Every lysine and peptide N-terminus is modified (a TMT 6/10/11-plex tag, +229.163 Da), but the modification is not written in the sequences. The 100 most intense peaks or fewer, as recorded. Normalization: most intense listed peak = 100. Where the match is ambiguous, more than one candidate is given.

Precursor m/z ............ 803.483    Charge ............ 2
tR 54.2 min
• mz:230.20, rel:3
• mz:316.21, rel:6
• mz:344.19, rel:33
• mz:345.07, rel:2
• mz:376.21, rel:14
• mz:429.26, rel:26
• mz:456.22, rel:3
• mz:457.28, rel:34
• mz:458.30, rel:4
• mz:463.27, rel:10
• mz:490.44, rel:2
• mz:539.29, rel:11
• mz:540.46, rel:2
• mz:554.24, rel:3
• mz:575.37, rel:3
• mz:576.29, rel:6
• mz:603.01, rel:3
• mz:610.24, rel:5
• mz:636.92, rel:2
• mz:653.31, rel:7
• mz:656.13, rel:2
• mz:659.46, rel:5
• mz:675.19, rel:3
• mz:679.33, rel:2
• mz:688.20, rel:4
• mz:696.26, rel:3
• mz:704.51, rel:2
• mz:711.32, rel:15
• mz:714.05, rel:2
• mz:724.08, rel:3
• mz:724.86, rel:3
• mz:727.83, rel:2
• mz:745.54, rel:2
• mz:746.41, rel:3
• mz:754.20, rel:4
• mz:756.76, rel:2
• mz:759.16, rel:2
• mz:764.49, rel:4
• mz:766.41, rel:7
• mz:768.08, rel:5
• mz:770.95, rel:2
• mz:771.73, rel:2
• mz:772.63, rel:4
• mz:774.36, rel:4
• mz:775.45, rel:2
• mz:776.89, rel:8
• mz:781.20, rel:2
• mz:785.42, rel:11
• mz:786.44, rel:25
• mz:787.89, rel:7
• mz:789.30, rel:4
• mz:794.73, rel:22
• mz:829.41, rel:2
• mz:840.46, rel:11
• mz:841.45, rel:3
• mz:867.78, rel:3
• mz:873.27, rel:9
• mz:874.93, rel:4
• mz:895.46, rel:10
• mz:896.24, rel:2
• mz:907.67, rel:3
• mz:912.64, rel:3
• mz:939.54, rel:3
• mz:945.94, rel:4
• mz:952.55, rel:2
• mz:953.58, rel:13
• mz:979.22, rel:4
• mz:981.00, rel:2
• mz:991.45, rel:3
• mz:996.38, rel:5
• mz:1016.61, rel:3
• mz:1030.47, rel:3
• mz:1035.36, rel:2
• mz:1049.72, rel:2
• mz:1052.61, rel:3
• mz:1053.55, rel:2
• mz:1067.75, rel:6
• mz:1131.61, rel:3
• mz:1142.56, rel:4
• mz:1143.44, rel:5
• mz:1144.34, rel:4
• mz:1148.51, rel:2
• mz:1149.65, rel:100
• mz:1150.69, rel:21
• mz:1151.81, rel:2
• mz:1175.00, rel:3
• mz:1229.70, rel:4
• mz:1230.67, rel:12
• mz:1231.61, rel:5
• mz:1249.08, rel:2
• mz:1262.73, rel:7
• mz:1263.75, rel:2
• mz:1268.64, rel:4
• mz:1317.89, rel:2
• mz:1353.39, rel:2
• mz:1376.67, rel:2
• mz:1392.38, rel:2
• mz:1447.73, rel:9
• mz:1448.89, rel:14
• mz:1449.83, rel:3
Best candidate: NIPVLETAYK
Probability correct: 0.99
Formula: C69[13C]8H126N14[15N]2O20
Theoretical neutral mass: 1604.9543 Da
Bond coverage: 8 of 9
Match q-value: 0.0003
Marked peaks: 376.21 y1 | 539.29 y2 | 711.32 y4 | 840.46 y5 | 953.58 y6 | 1052.61 y7 | 1149.65 y8 | 1262.73 y9 | 344.19 b1 | 457.28 b2 | 554.24 b3 | 653.31 b4 | 766.41 b5 | 895.46 b6 | 1067.75 b8 | 1230.67 b9 | 1131.61 y8-H2O | 316.21 a1 | 429.26 a2 | 794.73 parent-H2O^2 | 458.30 b2 isotope | 540.46 y2 isotope | 841.45 y5 isotope | 1053.55 y7 isotope | 1150.69 y8 isotope | 1231.61 b9 isotope | 1263.75 y9 isotope

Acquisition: Sample: Homo sapiens. Conditions of this sample: material: nuclear lysate; extract: streptavidin enrichment of biotin-tagged chromatin proteins. The peptides result from digestion with trypsin. Fragmentation was carried out by CID, with LTQ Orbitrap as the instrument. Fragments were measured at unit resolution, so match them within 0.5 m/z.